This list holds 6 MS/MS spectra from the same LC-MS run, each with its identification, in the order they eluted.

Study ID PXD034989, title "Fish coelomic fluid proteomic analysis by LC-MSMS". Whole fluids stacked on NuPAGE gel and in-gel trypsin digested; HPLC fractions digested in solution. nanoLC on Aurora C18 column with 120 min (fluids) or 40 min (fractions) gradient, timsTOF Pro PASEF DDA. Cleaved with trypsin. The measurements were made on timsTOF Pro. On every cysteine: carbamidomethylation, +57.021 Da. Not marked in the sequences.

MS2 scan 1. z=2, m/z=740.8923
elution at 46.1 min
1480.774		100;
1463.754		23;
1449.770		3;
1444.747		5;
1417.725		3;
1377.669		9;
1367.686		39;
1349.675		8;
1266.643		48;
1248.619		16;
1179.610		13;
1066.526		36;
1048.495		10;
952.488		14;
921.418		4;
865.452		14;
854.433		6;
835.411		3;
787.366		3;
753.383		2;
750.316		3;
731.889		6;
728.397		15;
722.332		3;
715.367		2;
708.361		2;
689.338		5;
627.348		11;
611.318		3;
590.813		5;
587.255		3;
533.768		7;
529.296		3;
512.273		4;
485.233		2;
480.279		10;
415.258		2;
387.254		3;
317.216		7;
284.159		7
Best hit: LTSINSHTFYGLK, 99%
Monoisotopic mass: 1479.7722 Da | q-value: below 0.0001
Matched peaks: p (1480.774) | y11 (1266.643) | y12 (1367.686) | y9 (1066.526) | y11-H2O (1248.619) | y6 (728.397) | y8 (952.488) | y7 (865.452) | y10 (1179.610) | y5 (627.348) | y4 (480.279) | y12-H2O (1349.675) | b3-H2O (284.159) | y3 (317.216) | y9++ (533.768) | p-H2O++ (731.889) | b8 (854.433) | b5-NH3 (512.273) | b5 (529.296) | b7 (753.383) | b4 (415.258)

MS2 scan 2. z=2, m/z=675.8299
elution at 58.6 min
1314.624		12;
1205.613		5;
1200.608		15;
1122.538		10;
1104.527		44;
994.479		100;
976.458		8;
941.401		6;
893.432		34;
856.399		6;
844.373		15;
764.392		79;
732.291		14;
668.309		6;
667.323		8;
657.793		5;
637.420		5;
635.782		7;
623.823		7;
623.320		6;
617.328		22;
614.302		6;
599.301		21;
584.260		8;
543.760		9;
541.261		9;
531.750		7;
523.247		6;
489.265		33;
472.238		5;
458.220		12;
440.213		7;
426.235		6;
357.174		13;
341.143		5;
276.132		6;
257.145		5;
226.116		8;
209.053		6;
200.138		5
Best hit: DLQTEFQNIDK, 99%
Monoisotopic mass: 1349.6463 Da | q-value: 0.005
Matched peaks: y8 (994.479) | y6 (764.392) | y9-H2O (1104.527) | y7 (893.432) | y4 (489.265) | y5 (617.328) | b7-H2O (844.373) | b3 (357.174) | b4 (458.220) | y9 (1122.538) | b4-H2O (440.213) | FQ internal (276.132) | y4-NH3 (472.238)

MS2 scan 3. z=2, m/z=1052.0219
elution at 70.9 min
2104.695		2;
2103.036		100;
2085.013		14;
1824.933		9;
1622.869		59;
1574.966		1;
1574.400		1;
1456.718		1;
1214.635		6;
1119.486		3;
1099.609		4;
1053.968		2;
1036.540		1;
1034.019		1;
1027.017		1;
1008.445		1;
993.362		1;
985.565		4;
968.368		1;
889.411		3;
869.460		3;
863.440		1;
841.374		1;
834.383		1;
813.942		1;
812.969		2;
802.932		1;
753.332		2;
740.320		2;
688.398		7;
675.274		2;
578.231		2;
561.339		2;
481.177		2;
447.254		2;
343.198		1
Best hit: FMSDPPTLDNPSIQISNVK, 99%
Monoisotopic mass: 2102.0354 Da | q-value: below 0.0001
Matched peaks: p (2103.036) | y15 (1622.869) | y17 (1824.933) | y6 (688.398) | y11 (1214.635) | y9 (985.565) | y10 (1099.609) | b8 (889.411) | y16++ (869.460) | b5 (578.231) | b6 (675.274) | y4 (447.254) | b4 (481.177) | y3-NH3 (343.198) | y15-H2O++ (802.932)

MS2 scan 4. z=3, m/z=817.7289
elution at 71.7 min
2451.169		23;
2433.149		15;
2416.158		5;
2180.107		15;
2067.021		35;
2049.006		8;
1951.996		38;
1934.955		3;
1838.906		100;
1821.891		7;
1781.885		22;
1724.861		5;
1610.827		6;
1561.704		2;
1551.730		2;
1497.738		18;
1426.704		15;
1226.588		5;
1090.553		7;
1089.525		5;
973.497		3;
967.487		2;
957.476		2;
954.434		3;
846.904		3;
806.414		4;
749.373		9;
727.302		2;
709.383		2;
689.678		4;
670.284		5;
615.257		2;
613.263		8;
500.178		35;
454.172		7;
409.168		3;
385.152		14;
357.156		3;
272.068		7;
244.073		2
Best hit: (-17.03)-QCLDLGGNLASIHDQHTNSFLK, 99%
Monoisotopic mass: 2450.1649 Da | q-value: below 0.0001
Matched peaks: y17 (1838.906) | y18 (1951.996) | b4 (500.178) | y19 (2067.021) | p (2451.169) | y16 (1781.885) | y13 (1497.738) | y20 (2180.107) | y12 (1426.704) | b3 (385.152) | y13++ (749.373) | y19-H2O (2049.006) | b5 (613.263) | y17-NH3 (1821.891) | y20++ (1090.553) | b2 (272.068) | y14 (1610.827) | y9 (1089.525) | b6 (670.284) | y10 (1226.588) | y15 (1724.861) | y19+++ (689.678) | y18-NH3 (1934.955) | a3 (357.156) | b9 (954.434) | y8-NH3 (957.476) | y18-H2O++ (967.487) | a2 (244.073) | y6 (709.383) | b7 (727.302)

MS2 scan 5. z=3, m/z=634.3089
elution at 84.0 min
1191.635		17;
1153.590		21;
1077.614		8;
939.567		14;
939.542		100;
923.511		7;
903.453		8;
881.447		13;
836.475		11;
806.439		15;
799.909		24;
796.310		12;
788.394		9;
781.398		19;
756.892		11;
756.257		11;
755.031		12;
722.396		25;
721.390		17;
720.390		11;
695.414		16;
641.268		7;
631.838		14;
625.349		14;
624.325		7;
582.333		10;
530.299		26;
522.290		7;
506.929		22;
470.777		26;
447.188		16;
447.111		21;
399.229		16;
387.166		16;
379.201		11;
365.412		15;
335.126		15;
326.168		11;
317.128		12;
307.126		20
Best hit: SSESFTADHPFLFFIR, 90%
Monoisotopic mass: 1899.9155 Da | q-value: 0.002
Matched peaks: y7 (939.542) | y8-NH3++ (530.299) | y9 (1191.635) | y5 (695.414) | y10++ (631.838) | y4 (582.333)

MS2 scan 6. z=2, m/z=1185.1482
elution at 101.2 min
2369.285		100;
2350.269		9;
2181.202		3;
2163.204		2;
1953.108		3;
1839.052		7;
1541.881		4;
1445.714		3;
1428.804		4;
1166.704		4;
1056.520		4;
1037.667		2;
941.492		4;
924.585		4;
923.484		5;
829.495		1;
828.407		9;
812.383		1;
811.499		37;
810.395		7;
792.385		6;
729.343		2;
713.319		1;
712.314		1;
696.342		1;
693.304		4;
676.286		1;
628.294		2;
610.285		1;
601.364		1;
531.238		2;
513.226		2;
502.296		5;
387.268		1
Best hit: STIDNPTVIDFELLPLVDLVR, 99%
Monoisotopic mass: 2368.2890 Da | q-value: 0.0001
Matched peaks: p (2369.285) | y7 (811.499) | b8 (828.407) | b8-H2O (810.395) | y16 (1839.052) | y4 (502.296) | b9-H2O (923.484) | b9 (941.492) | b10 (1056.520) | y13 (1541.881) | y10 (1166.704) | y12 (1428.804) | y8 (924.585) | b13 (1445.714) | y17 (1953.108) | y19 (2181.202) | b7 (729.343) | y9 (1037.667) | b5-H2O (513.226) | b5 (531.238) | y19-H2O (2163.204) | b6 (628.294) | y5 (601.364) | b7-NH3 (712.314) | b6-H2O (610.285) | y3 (387.268)